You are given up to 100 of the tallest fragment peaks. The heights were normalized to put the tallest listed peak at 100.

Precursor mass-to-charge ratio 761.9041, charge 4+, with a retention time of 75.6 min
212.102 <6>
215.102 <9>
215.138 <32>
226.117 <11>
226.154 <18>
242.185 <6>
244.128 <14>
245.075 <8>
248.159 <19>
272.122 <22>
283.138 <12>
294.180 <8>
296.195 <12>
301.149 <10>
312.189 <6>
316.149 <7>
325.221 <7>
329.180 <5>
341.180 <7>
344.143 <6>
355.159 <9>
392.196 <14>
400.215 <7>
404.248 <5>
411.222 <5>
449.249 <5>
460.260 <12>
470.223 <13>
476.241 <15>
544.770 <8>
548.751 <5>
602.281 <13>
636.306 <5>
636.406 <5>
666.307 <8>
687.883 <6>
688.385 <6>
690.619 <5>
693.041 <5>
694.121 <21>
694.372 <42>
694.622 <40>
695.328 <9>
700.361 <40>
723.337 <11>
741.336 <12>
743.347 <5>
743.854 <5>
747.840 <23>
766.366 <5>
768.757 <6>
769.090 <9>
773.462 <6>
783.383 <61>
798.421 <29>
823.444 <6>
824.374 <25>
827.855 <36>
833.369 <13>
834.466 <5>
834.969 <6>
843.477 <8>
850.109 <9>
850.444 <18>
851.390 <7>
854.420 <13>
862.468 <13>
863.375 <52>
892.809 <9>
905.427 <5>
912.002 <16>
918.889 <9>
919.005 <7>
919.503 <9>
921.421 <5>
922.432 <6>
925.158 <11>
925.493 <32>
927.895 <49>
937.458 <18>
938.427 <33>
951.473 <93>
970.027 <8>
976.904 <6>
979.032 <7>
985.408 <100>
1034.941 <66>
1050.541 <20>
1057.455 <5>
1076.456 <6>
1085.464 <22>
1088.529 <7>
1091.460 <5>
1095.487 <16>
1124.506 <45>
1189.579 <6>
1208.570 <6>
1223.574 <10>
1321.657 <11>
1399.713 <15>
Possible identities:
#1 DGVPKDEPQEIIKPVPITHPAPSSTYTK 99%
Monoisotopic mass: 3043.5866 Da
Mass error: +0.2 ppm
Cleavages seen: 16 of 27
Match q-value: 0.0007
From protein: PDZ and LIM domain 5b (PDLIM5, A0A671XU18)
Residues: 91-118
Organism: Sparus aurata
Interpreted peaks: 244.128 (a3+), 248.159 (y2+), 272.122 (b3+), 294.180 (int(PVP)), 312.189 (int(PIT)), 325.221 (int(VPK)), 341.180 (int(PKD)), 355.159 (int(EPQ)), 392.196 (y7++), 411.222 (y3+), 449.249 (int(PITH)), 470.223 (int(PKDE)), 476.241 (y9++), 544.770 (y10++), 694.121 (y25++++), 694.372 (y25++++ isotope), 694.622 (y25++++ 2nd isotope), 695.328 (int(PKDEPQ)), 700.361 (y13++), 741.336 (b7+), 768.757 (y21+++), 769.090 (y21+++ isotope), 783.383 (y7+), 798.421 (y15++), 823.444 (b15++), 850.109 (y23+++), 850.444 (y23+++ isotope), 854.420 (y8+), 862.468 (y16++), 892.809 (y24+++), 919.005 (y17++), 919.503 (b17-H2O++), 925.158 (y25+++), 925.493 (y25+++ isotope), 951.473 (y9+), 970.027 (b18-H2O++), 979.032 (b18++), 1088.529 (y10+), 1095.487 (b10+), 1189.579 (y11+), 1208.570 (b11+), 1321.657 (b12+), 1399.713 (y13+)

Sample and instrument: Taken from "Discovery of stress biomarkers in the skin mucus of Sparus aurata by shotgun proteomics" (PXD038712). Sample from Sparus aurata. Conditions of this sample: material: skin mucus; treatment: hypoxia. Proteolysis was carried out with trypsin. The mass spectrometer was Q Exactive.